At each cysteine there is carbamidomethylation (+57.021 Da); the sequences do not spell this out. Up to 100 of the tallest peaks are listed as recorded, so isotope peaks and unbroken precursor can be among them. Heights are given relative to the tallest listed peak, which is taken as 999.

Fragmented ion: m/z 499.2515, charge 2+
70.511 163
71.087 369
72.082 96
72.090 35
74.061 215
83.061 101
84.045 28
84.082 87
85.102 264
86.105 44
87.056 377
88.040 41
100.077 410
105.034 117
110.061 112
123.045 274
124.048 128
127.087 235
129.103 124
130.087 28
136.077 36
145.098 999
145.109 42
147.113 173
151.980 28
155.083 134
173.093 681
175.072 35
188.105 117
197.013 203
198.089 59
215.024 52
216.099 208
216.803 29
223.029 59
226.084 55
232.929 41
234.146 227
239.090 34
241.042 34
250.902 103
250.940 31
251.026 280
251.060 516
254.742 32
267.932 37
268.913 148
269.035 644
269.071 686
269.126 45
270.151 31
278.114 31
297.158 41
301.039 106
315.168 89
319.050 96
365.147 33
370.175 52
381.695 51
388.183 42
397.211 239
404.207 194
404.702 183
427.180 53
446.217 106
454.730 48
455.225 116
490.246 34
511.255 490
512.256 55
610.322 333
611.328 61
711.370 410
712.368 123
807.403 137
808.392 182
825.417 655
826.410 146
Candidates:
* ATNTVNYSK	near certain
PTMs: none; Elemental formula: C42H68N12O16; Precursor mass error: +0.8 ppm; Intensity explained: 54%; Bond coverage: 7 of 8; Order not fixed by the main ion series: A1-T2
Peak annotations: imm(V) 72.082, imm(T) 74.061, imm(K-NH3) 84.082, imm(N) 87.056, y1-H2O 129.103, y1-NH3 130.087, imm(Y) 136.077, a2 145.098, y1 147.113, b2-H2O 155.083, b2 173.093, internal-TN-CO 188.105, internal-TN-H2O 198.089, internal-TN 216.099, y2 234.146, b3-H2O 269.126, internal-NY 278.114, internal-NTV-H2O 297.158, internal-NTV 315.168, internal-NYS 365.147, b4-H2O 370.175, b4 388.183, y3 397.211, y7-H2O 2+ 404.207, y7-NH3 2+ 404.702, y8-H2O 2+ 454.730, y8-NH3 2+ 455.225, prec-H2O 2+ 490.246, y4 511.255, y4 13C 512.256, y5 610.322, y5 13C 611.328, y6 711.370, y6 13C 712.368, y7-H2O 807.403, y7-NH3 808.392, y7 825.417

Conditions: The peptides come from proteins digested with trypsin. These spectra were measured on Q Exactive.